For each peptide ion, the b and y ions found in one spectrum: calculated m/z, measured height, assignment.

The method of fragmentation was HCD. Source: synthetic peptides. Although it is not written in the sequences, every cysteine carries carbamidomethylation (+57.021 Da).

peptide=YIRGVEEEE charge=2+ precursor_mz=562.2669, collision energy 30
148.060;999 y1
277.103;130 y2
277.155;60 b2
359.698;50 b6 2+
406.146;20 y3
424.219;110 b7 2+
433.256;100 b3
488.740;70 b8 2+
490.277;30 b4
589.346;300 b5
718.388;559 b6
847.431;889 b7
960.463;30 y8
976.473;629 b8

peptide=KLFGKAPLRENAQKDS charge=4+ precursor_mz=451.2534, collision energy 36
106.050;184 y1
221.077;210 y2
242.186;79 b2
287.689;26 b5 2+
323.208;131 b6 2+
349.172;289 y3
386.535;999 y10 3+
389.255;79 b3
410.214;53 y11 3+
446.276;158 b4
471.920;26 y13 3+
474.231;79 y8 2+
477.230;26 y4
520.943;158 y14 3+
530.773;210 y9 2+
548.267;26 y5
558.637;105 y15 3+
574.371;158 b5
579.299;842 y10 2+
614.818;184 y11 2+
663.388;26 b12 2+
707.376;79 y13 2+
727.417;26 b13 2+

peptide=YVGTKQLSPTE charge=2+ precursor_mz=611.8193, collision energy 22
148.060;120 y1
249.108;60 y2
263.139;549 b2
320.160;40 b3
346.161;999 y3
421.208;40 b4
433.193;300 y4
439.243;20 b8 2+
480.753;30 y9 2+
487.769;70 b9 2+
530.288;40 y10 2+
538.293;150 b10 2+
546.277;20 y5
549.303;20 b5
674.336;20 y6
677.362;30 b6
790.446;220 b7
802.430;50 y7
877.478;569 b8
903.478;30 y8
960.500;649 y9
1059.568;20 y10
1075.578;40 b10

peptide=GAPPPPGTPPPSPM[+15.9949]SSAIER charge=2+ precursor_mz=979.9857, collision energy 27
226.119;20 b3
323.171;20 b4
642.816;20 y12 2+
675.346;50 b8
818.904;180 y16 2+
867.430;130 y17 2+
915.956;999 y18 2+
1284.625;110 y12
1539.747;10 y15
1636.800;30 y16
1733.853;20 y17

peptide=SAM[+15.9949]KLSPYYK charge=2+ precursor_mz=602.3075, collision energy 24
147.113;250 y1
310.176;250 y2
523.273;999 y8 2+
547.291;250 b5
634.323;250 b6
657.324;500 y5
770.408;749 y6
894.439;250 b8
898.503;500 y7

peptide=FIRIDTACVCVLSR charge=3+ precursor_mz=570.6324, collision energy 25
175.119;40 y1
237.655;10 y4 2+
261.160;40 b2
262.151;150 y2
317.671;150 y5 2+
367.205;110 y6 2+
373.713;30 b6 2+
375.235;260 y3
409.232;50 b7 2+
417.261;20 b3
447.220;150 y7 2+
474.303;330 y4
482.739;20 y8 2+
489.247;160 b8 2+
538.781;60 b9 2+
618.797;40 b10 2+
634.334;999 y5
645.372;60 b5
668.331;10 b11 2+
725.369;130 y12 2+
733.403;370 y6
746.420;110 b6
781.911;20 y13 2+
817.457;390 b7
893.433;200 y7
977.487;270 b8
1076.556;130 b9
1236.586;20 b10
1335.655;10 b11

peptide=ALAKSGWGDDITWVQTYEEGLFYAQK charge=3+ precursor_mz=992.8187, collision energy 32
147.113;260 y1
185.128;320 b2
256.166;100 b3
275.171;270 y2
346.208;759 y3
384.261;130 b4
471.293;120 b5
501.238;80 b10 2+
509.272;999 y4
528.314;70 b6
557.780;150 b11 2+
608.304;280 b12 2+
656.340;759 y5
701.344;140 b13 2+
714.393;230 b7
750.878;50 b14 2+
769.424;180 y6
771.415;110 b8
826.446;909 y7
955.488;709 y8
1001.469;619 b10
1084.531;729 y9
1114.553;450 b11
1215.600;629 b12
1247.594;789 y10
1348.642;659 y11
1401.680;210 b13
1476.701;480 y12
1500.748;210 b14
1575.769;200 y13

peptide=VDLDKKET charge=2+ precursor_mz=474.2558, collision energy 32
120.066;310 y1
215.103;789 b2
367.208;559 y6 2+
377.203;500 y3
414.727;160 b7 2+
424.722;999 y7 2+
443.214;100 b4
505.298;589 y4
571.309;80 b5
620.325;699 y5
699.404;80 b6
733.409;719 y6
828.446;140 b7
848.436;909 y7

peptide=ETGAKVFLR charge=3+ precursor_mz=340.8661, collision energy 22
175.119;50 y1
218.139;40 y3 2+
267.674;10 y4 2+
288.203;210 y2
331.721;150 y5 2+
367.240;70 y6 2+
395.750;999 y7 2+
435.271;390 y3
446.274;140 y8 2+
534.340;170 y4
662.435;30 y5

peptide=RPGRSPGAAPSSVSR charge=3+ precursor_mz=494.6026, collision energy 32
175.119;228 y1
234.146;114 b4 2+
277.662;143 b5 2+
316.672;342 y6 2+
352.190;29 y7 2+
354.699;29 b7 2+
390.217;57 b8 2+
425.736;114 b9 2+
448.251;57 y4
517.778;57 b11 2+
535.283;143 y5
561.294;257 b12 2+
610.828;200 b13 2+
632.336;542 y6
654.344;257 b14 2+
663.350;999 y14 2+
703.373;200 y7
774.410;57 y8
831.432;29 y9
928.485;171 y10
1015.517;57 y11

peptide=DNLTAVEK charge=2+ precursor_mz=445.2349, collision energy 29
147.113;320 y1
230.077;969 b2
276.155;450 y2
343.161;60 b3
375.224;290 y3
444.209;10 b4
446.261;859 y4
547.309;999 y5
660.393;629 y6

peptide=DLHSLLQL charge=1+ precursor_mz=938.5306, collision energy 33
260.160;60 y2
366.177;999 b3
373.245;20 y3
453.209;959 b4
566.293;659 b5
679.377;549 b6
710.420;130 y6
807.436;190 b7
823.504;10 y7

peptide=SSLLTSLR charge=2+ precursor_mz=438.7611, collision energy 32
175.071;150 b2
175.119;130 y1
288.155;100 b3
288.203;30 y2
375.235;150 y3
476.283;999 y4
589.367;929 y5
702.451;360 y6
789.483;40 y7

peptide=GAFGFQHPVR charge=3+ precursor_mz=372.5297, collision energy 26
129.066;140 b2
175.119;140 y1
186.124;40 y3 2+
254.653;110 y4 2+
274.187;30 y2
276.134;70 b3
318.682;60 y5 2+
333.156;40 b4
371.240;779 y3
392.217;170 y6 2+
420.727;999 y7 2+
480.224;30 b5
494.262;400 y8 2+
508.299;539 y4
636.358;210 y5
783.426;50 y6
840.448;70 y7